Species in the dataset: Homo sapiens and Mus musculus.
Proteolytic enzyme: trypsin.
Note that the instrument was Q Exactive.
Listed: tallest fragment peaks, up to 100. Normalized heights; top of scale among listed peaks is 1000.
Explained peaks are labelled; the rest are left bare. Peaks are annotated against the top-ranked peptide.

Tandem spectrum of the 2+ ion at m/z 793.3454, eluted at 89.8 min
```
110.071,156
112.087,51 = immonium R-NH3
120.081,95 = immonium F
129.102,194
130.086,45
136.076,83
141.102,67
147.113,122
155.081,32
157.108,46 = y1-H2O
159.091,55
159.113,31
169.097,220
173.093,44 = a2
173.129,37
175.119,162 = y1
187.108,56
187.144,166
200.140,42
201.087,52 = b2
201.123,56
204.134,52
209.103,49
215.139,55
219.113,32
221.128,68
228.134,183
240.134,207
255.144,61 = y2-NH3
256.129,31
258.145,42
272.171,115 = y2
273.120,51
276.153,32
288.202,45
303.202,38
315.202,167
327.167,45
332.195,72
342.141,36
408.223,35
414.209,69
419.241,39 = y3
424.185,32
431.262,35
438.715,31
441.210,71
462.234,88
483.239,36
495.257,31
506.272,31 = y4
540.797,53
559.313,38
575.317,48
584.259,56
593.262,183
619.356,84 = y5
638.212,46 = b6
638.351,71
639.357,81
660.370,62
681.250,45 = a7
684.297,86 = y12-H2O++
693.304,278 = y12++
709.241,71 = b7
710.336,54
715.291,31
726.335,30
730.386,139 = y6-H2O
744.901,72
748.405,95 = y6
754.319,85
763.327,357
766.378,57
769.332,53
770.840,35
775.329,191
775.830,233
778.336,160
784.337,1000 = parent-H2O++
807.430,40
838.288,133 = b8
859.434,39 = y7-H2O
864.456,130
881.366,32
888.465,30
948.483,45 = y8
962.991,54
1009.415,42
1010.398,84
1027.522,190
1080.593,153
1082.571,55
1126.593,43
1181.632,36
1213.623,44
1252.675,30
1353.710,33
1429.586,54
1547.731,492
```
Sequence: AEAEAQAEELSFPR with a calcium ion in place of two protons (+37.947 Da) (unlocalised)
Match probability: 0.90
Observed mass: 1584.676 Da